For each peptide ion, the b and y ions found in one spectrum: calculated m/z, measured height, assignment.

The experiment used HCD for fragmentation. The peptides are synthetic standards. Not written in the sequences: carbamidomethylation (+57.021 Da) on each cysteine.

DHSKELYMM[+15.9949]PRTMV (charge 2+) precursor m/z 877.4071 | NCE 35
pk 253.093 9999 [b2]; pk 340.125 1899 [b3]; pk 603.328 1899 [y5]; pk 1044.468 1000 [y8]; pk 881.404 900 [y7]; pk 1157.552 900 [y9]; pk 597.263 800 [b5]; pk 819.894 700 [y13 2+]
pk 1286.594 700 [y10]; pk 710.347 600 [b6]; pk 468.220 500 [b4]; pk 750.364 500 [y6]; pk 873.410 300 [b7]

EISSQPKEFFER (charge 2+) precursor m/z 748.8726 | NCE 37
pk 952.489 9999 [y7]; pk 175.119 2199 [y1]; pk 598.298 2199 [y4]; pk 1254.611 2199 [y10]; pk 727.341 1899 [y5]; pk 243.134 1500 [b2]; pk 855.436 1200 [y6]; pk 1167.579 900 [y9]
pk 476.748 800 [y7 2+]; pk 451.230 600 [y3]; pk 1080.547 600 [y8]; pk 627.809 500 [y10 2+]; pk 330.166 400 [b3]; pk 304.162 300 [y2]; pk 428.222 300 [y6 2+]; pk 684.351 200 [y11 2+]
pk 417.198 100 [b4]; pk 584.293 100 [y9 2+]

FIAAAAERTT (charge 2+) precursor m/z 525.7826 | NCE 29
pk 790.405 9999 [y8]; pk 261.160 8398 [b2]; pk 332.197 3501 [b3]; pk 648.331 3000 [y6]; pk 719.368 2600 [y7]; pk 577.294 2099 [y5]; pk 506.257 800 [y4]; pk 403.234 700 [b4]
pk 377.214 600 [y3]; pk 324.669 300 [y6 2+]; pk 395.706 300 [y8 2+]; pk 221.113 200 [y2]; pk 360.188 200 [y7 2+]; pk 474.271 200 [b5]; pk 452.248 100 [y9 2+]; pk 903.489 100 [y9]

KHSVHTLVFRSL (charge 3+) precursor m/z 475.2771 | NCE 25
pk 648.365 9999 [y11 2+]; pk 621.372 4826 [y5]; pk 522.303 2585 [y4]; pk 345.688 2413 [b6 2+]; pk 402.230 2241 [b7 2+]; pk 579.835 2069 [y10 2+]; pk 734.456 2069 [y6]; pk 295.164 1551 [b5 2+]
pk 835.504 1379 [y7]; pk 132.102 862 [y1]; pk 451.764 862 [b8 2+]; pk 589.320 862 [b5]; pk 452.262 690 [b4]; pk 486.785 690 [y8 2+]; pk 110.071 345 [immonium H]; pk 266.161 345 [b2]
pk 418.255 345 [y7 2+]; pk 690.368 345 [b6]; pk 375.235 172 [y3]; pk 972.562 172 [y8]

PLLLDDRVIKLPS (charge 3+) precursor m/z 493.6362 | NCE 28
pk 203.103 9999 [y2]; pk 211.144 4399 [b2]; pk 634.882 4399 [y11 2+]; pk 464.285 2900 [y8 2+]; pk 691.424 2300 [y12 2+]; pk 578.340 1500 [y10 2+]; pk 324.228 1400 [b3]; pk 582.361 1400 [b10 2+]
pk 106.050 1200 [y1]; pk 316.187 1100 [y3]; pk 552.339 1100 [b5]; pk 521.798 800 [y9 2+]; pk 638.903 800 [b11 2+]; pk 444.282 600 [y4]; pk 437.312 400 [b4]; pk 557.366 400 [y5]
pk 1042.589 400 [y9]

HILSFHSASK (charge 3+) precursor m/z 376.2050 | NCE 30
pk 251.150 9999 [b2]; pk 392.214 8700 [y4]; pk 147.113 7997 [y1]; pk 368.200 5698 [b6 2+]; pk 234.145 5200 [y2]; pk 598.335 5200 [b5]; pk 529.273 4699 [y5]; pk 411.716 4399 [b7 2+]
pk 265.140 3899 [y5 2+]; pk 763.373 2900 [y7]; pk 438.732 2500 [y8 2+]; pk 451.266 2199 [b4]; pk 364.234 1700 [b3]; pk 305.182 1000 [y3]; pk 382.190 1000 [y7 2+]; pk 676.341 800 [y6]
pk 876.457 800 [y8]; pk 338.674 500 [y6 2+]

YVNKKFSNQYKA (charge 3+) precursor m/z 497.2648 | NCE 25
pk 614.328 9999 [y10 2+]; pk 491.261 7001 [b8 2+]; pk 663.862 3000 [y11 2+]; pk 263.139 1999 [b2]; pk 636.822 1999 [b10 2+]; pk 623.315 1000 [y5]; pk 700.870 1000 [b11 2+]; pk 710.347 1000 [y6]

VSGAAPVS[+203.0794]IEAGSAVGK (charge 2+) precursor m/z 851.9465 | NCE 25
pk 386.203 9999 [b5]; pk 1317.690 7201 [y12]; pk 315.166 2800 [b4]; pk 718.373 2300 [y8]; pk 659.348 2099 [y12 2+]; pk 582.325 1500 [b7]; pk 831.457 1500 [y9]; pk 589.330 1400 [y7]
pk 518.293 1100 [y6]; pk 1388.727 900 [y13]; pk 1121.568 800 [y10]; pk 244.129 700 [b3]; pk 483.256 700 [b6]; pk 187.108 600 [b2]; pk 303.203 600 [y3]; pk 694.867 500 [y13 2+]
pk 374.240 400 [y4]; pk 461.272 200 [y5]

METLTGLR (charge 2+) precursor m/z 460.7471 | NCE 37
pk 660.404 9999 [y6]; pk 446.272 5097 [y4]; pk 789.446 4099 [y7]; pk 261.090 3300 [b2]; pk 559.356 3000 [y5]; pk 175.119 2900 [y1]; pk 345.224 1800 [y3]; pk 362.138 800 [b3]
pk 288.203 300 [y2]